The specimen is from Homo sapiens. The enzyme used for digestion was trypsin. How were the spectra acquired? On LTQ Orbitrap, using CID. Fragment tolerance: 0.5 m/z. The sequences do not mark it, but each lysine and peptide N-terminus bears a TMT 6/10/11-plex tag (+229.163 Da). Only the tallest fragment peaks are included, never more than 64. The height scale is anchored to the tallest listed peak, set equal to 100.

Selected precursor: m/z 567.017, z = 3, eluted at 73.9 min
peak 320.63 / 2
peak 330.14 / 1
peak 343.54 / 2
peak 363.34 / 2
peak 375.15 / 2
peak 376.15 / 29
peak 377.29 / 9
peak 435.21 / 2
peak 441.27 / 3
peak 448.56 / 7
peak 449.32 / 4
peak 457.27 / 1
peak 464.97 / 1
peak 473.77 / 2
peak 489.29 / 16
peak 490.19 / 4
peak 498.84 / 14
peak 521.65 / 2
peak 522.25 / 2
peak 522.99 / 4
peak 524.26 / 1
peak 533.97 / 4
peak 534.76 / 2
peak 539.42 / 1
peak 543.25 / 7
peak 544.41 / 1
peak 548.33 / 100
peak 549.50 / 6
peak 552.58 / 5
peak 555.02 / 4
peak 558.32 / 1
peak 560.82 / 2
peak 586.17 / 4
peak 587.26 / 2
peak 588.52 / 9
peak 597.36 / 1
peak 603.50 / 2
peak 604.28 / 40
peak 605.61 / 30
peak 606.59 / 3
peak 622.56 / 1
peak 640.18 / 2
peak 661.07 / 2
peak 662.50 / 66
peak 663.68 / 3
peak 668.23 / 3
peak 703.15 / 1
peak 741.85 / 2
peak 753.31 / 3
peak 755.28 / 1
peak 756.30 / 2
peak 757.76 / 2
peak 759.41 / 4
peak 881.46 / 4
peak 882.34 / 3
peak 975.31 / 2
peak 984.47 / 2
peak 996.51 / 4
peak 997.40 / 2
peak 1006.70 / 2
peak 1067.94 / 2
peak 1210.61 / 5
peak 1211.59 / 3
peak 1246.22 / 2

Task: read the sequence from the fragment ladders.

Taking the precursor at m/z 567.017 with its charge of 3+, we get a neutral mass of 1698.029 Da.

y series read C-terminus first; origin at water plus a proton (19.018):
y1 376.15: +357.13 = K(+229.16)
y2 489.29: +113.14 = L/I
y3 604.28: +114.99 = D
From the last y ion to the whole peptide (MH+): 1094.76 = an unresolved gap

Take a proton (1.007) as the start and read the b series from the N-terminus:
b 543.25: +542.24 = an unresolved gap
b 640.18: +96.93 = P
b 753.31: +113.13 = L/I
b 881.46: +128.15 = Q
b 996.51: +115.05 = D
b 1210.61: +214.10 = possibly D + V, or L/I + T (order not shown)
Subtracting water and the last b ion from MH+: 470.42 = possibly K(+229.16) + L/I (order not shown)

b 996.51 plus y 604.28 differs from the neutral mass plus two protons by 99.25 = V

What the steps support is (542.24 Da)PLQDVDLK; they leave the rest open. Mass does not tell L from I, so L stands for either.

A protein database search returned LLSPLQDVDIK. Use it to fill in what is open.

(tmt)-LLS weighs 542.363, for the gap of 542.24.
Whole peptide: calculated 1698.033 Da, measured 1698.029.

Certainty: 99%
Fragment assignments: [(376.15, "y1"), (441.27, "b6 2+"), (489.29, "y2"), (490.19, "y2 iso1"), (498.84, "b7 2+"), (543.25, "b3"), (544.41, "b3 iso1"), (548.33, "b8 2+"), (604.28, "y3"), (605.61, "b9 2+"), (640.18, "b4"), (662.50, "b10 2+"), (753.31, "b5"), (881.46, "b6"), (996.51, "b7"), (997.40, "b7 iso1"), (1210.61, "b9"), (1211.59, "b9 iso1")]